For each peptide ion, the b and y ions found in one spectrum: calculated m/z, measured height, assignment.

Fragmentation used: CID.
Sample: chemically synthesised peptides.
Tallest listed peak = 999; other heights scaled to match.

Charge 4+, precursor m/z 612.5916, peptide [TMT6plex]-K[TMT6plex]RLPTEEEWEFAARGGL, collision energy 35
m=586.326 h=999 [b(10)+++]
m=878.985 h=380 [b(10)++]
m=721.424 h=320 [b(8)++]
m=691.389 h=300 [y(7)]
m=544.320 h=290 [y(6)]
m=814.464 h=230 [b(9)++]
m=543.312 h=200 [b(9)+++]
m=473.283 h=160 [y(5)]
m=481.285 h=160 [b(8)+++]
m=659.028 h=120 [b(12)+++]
m=635.349 h=100 [b(11)+++]
m=772.755 h=80 [b(16)+++]
m=820.431 h=80 [y(8)]
m=734.741 h=70 [b(14)+++]
m=568.280 h=60 [y(10)++]
m=346.198 h=50 [y(7)++]
m=402.246 h=30 [y(4)]
m=438.271 h=30 [b(7)+++]
m=503.759 h=30 [y(9)++]
m=592.382 h=30 [b(6)++]
m=656.903 h=30 [b(7)++]
m=953.666 h=30 [b(4)]
m=682.707 h=20 [b(13)+++]
m=753.748 h=20 [b(15)+++]
m=952.520 h=20 [b(11)++]
m=272.664 h=10 [y(6)++]
m=395.257 h=10 [b(6)+++]
m=852.915 h=10 [y(15)++]

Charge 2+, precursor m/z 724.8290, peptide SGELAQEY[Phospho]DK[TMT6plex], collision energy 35
m=715.326 h=999 [b(7)]
m=734.332 h=799 [y(3)]
m=1062.471 h=769 [y(6)]
m=588.281 h=639 [y(7)++]
m=863.375 h=629 [y(4)]
m=376.276 h=450 [y(1)]
m=458.225 h=420 [b(5)]
m=491.303 h=410 [y(2)]
m=681.313 h=320 [y(9)++]
m=531.739 h=310 [y(6)++]
m=586.283 h=290 [b(6)]
m=1073.382 h=220 [b(9)]
m=958.355 h=200 [b(8)]
m=387.187 h=180 [b(4)]
m=496.220 h=180 [y(5)++]
m=274.103 h=150 [b(3)]
m=652.802 h=100 [y(8)++]
m=991.434 h=50 [y(5)]
m=1175.555 h=20 [y(7)]

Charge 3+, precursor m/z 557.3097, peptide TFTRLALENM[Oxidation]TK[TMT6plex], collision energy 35
m=477.323 h=999 [y(2)]
m=597.303 h=895 [b(10)++]
m=376.276 h=603 [y(1)]
m=711.403 h=520 [y(10)++]
m=490.768 h=500 [y(6)++]
m=690.393 h=479 [b(6)]
m=803.477 h=479 [b(7)]
m=932.520 h=375 [b(8)]
m=369.704 h=354 [y(4)++]
m=434.226 h=291 [y(5)++]
m=647.827 h=250 [b(11)++]
m=523.785 h=187 [b(9)++]
m=624.359 h=125 [y(3)]
m=312.683 h=104 [y(3)++]
m=466.764 h=104 [b(8)++]
m=526.286 h=104 [y(7)++]
m=249.123 h=83 [b(2)]
m=506.272 h=83 [b(4)]
m=619.356 h=83 [b(5)]
m=660.879 h=83 [y(9)++]
m=738.402 h=83 [y(4)]
m=1046.563 h=83 [b(9)]
m=402.242 h=62 [b(7)++]
m=345.700 h=42 [b(6)++]
m=582.828 h=42 [y(8)++]
m=867.444 h=21 [y(5)]

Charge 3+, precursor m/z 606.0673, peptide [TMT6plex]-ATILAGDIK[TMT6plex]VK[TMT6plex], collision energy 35
m=473.347 h=999 [y(4)++]
m=871.509 h=470 [b(7)]
m=832.602 h=210 [y(3)]
m=758.497 h=170 [y(10)++]
m=651.431 h=150 [y(8)++]
m=671.429 h=120 [b(9)++]
m=720.963 h=120 [b(10)++]
m=376.276 h=100 [y(1)]
m=594.889 h=100 [y(7)++]
m=628.423 h=100 [b(4)]
m=515.339 h=90 [b(3)]
m=707.974 h=90 [y(9)++]
m=475.344 h=80 [y(2)]
m=559.371 h=70 [y(6)++]
m=699.460 h=60 [b(5)]
m=402.255 h=50 [b(2)]
m=301.207 h=40 [b(1)]
m=416.805 h=40 [y(3)++]
m=530.860 h=30 [y(5)++]
m=756.482 h=20 [b(6)]
m=1117.734 h=20 [y(6)]
m=945.686 h=10 [y(4)]
m=984.593 h=10 [b(8)]
m=1188.772 h=10 [y(7)]

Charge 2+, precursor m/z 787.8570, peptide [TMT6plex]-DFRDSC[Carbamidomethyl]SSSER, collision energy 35
m=615.762 h=999 [y(10)++]
m=812.320 h=190 [y(7)]
m=763.394 h=120 [b(4)]
m=927.347 h=60 [y(8)]
m=1400.595 h=60 [b(10)]
m=345.197 h=50 [b(1)]
m=700.801 h=40 [b(10)++]
m=1230.517 h=40 [y(10)]
m=648.367 h=30 [b(3)]
m=725.288 h=20 [y(6)]
m=542.228 h=10 [y(9)++]

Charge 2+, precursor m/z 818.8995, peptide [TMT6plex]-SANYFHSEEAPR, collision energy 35
m=665.346 h=999 [b(4)]
m=1294.590 h=940 [b(9)]
m=1165.548 h=823 [b(8)]
m=972.453 h=764 [y(8)]
m=343.209 h=646 [y(3)]
m=472.251 h=646 [y(4)]
m=502.282 h=588 [b(3)]
m=647.799 h=588 [b(9)++]
m=683.317 h=588 [b(10)++]
m=688.326 h=588 [y(6)]
m=949.473 h=588 [b(6)]
m=1365.627 h=529 [b(10)]
m=1135.517 h=411 [y(9)]
m=1249.560 h=411 [y(10)]
m=825.385 h=353 [y(7)]
m=1320.597 h=353 [y(11)]
m=475.240 h=294 [b(6)++]
m=731.844 h=294 [b(11)++]
m=1462.680 h=294 [b(11)]
m=388.239 h=235 [b(2)]
m=518.756 h=235 [b(7)++]
m=1036.505 h=235 [b(7)]
m=317.202 h=176 [b(1)]
m=583.277 h=176 [b(8)++]
m=601.294 h=176 [y(5)]
m=272.172 h=118 [y(2)]
m=344.667 h=118 [y(6)++]
m=660.802 h=118 [y(11)++]
m=625.283 h=59 [y(10)++]
m=812.414 h=59 [b(5)]

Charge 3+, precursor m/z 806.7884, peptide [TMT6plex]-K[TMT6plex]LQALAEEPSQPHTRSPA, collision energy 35
m=671.411 h=999 [b(8)++]
m=765.400 h=480 [y(7)]
m=1077.544 h=420 [y(10)]
m=506.850 h=320 [b(5)++]
m=763.453 h=310 [b(10)++]
m=606.889 h=270 [b(7)++]
m=827.482 h=200 [b(11)++]
m=414.789 h=180 [b(3)++]
m=539.275 h=180 [y(10)++]
m=542.368 h=170 [b(6)++]
m=760.379 h=170 [y(14)++]
m=719.937 h=140 [b(9)++]
m=1341.814 h=130 [b(8)]
m=450.308 h=120 [b(4)++]
m=828.571 h=120 [b(3)]
m=603.797 h=110 [y(11)++]
m=700.512 h=100 [b(2)]
m=531.289 h=90 [y(5)]
m=587.428 h=90 [b(1)]
m=1012.692 h=90 [b(5)]
m=944.538 h=80 [b(13)++]
m=980.491 h=80 [y(9)]
m=1206.586 h=80 [y(11)]
m=1116.629 h=70 [b(16)++]
m=1212.772 h=70 [b(7)]
m=899.608 h=60 [b(4)]
m=1083.729 h=60 [b(6)]
m=383.204 h=50 [y(7)++]
m=668.347 h=50 [y(6)]
m=876.009 h=50 [b(12)++]
m=916.469 h=50 [y(17)++]
m=1073.113 h=50 [b(15)++]
m=430.241 h=40 [y(4)]
m=703.837 h=40 [y(13)++]
m=795.897 h=40 [y(15)++]
m=893.459 h=40 [y(8)]
m=995.062 h=40 [b(14)++]
m=1335.629 h=40 [y(12)]
m=1406.666 h=40 [y(13)]
m=294.218 h=20 [b(1)++]
m=350.760 h=20 [b(2)++]
m=447.233 h=20 [y(8)++]
m=1519.750 h=20 [y(14)]
m=490.749 h=10 [y(9)++]
m=1653.958 h=10 [b(11)]

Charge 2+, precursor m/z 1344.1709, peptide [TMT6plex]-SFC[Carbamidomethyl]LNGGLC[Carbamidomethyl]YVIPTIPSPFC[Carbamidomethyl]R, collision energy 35
m=1074.540 h=999 [y(9)]
m=1613.802 h=709 [b(12)]
m=1500.718 h=340 [b(11)]
m=763.356 h=280 [y(6)]
m=1187.624 h=210 [y(10)]
m=1078.555 h=120 [b(8)]
m=1401.649 h=120 [b(10)]
m=1238.586 h=90 [b(9)]
m=1286.693 h=90 [y(11)]
m=1924.986 h=90 [b(15)]
m=1609.786 h=80 [y(13)]
m=965.471 h=70 [b(7)]
m=851.428 h=60 [b(5)]
m=1449.756 h=60 [y(12)]
m=1836.914 h=50 [y(16)]
m=737.385 h=40 [b(4)]
m=876.440 h=40 [y(7)]
m=977.487 h=40 [y(8)]
m=1950.956 h=40 [y(17)]
m=624.301 h=30 [b(3)]
m=908.450 h=30 [b(6)]
m=1722.871 h=30 [y(14)]
m=1779.892 h=30 [y(15)]
m=1811.902 h=30 [b(14)]
m=579.271 h=20 [y(4)]
m=918.960 h=20 [y(16)++]
m=1112.539 h=20 [y(19)++]
m=1186.073 h=20 [y(20)++]
m=666.303 h=10 [y(5)]
m=861.939 h=10 [y(14)++]
m=975.982 h=10 [y(17)++]
m=1032.524 h=10 [y(18)++]
m=1710.854 h=10 [b(13)]

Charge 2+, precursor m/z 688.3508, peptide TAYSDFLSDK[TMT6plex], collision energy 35
m=578.335 h=999 [y(3)]
m=602.308 h=509 [y(8)++]
m=838.487 h=330 [y(5)]
m=491.303 h=310 [y(2)]
m=798.367 h=300 [b(7)]
m=376.276 h=230 [y(1)]
m=1040.546 h=200 [y(7)]
m=538.214 h=190 [b(5)]
m=953.514 h=170 [y(6)]
m=520.777 h=110 [y(7)++]
m=885.399 h=90 [b(8)]
m=1000.426 h=90 [b(9)]
m=637.827 h=80 [y(9)++]
m=336.155 h=50 [b(3)]
m=423.187 h=40 [b(4)]
m=477.261 h=40 [y(6)++]
m=691.419 h=20 [y(4)]
m=1203.609 h=20 [y(8)]

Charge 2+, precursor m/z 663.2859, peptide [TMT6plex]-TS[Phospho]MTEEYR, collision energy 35
m=338.182 h=999 [y(2)]
m=828.356 h=599 [y(6)]
m=988.390 h=539 [b(6)]
m=596.267 h=460 [y(4)]
m=467.225 h=300 [y(3)]
m=331.218 h=220 [b(1)]
m=697.315 h=150 [y(5)]
m=498.216 h=130 [b(2)]
m=859.347 h=110 [b(5)]
m=1151.453 h=100 [b(7)]
m=629.257 h=60 [b(3)]
m=995.354 h=40 [y(7)]
m=730.304 h=30 [b(4)]
m=298.637 h=20 [y(4)++]
m=414.681 h=20 [y(6)++]
m=349.161 h=10 [y(5)++]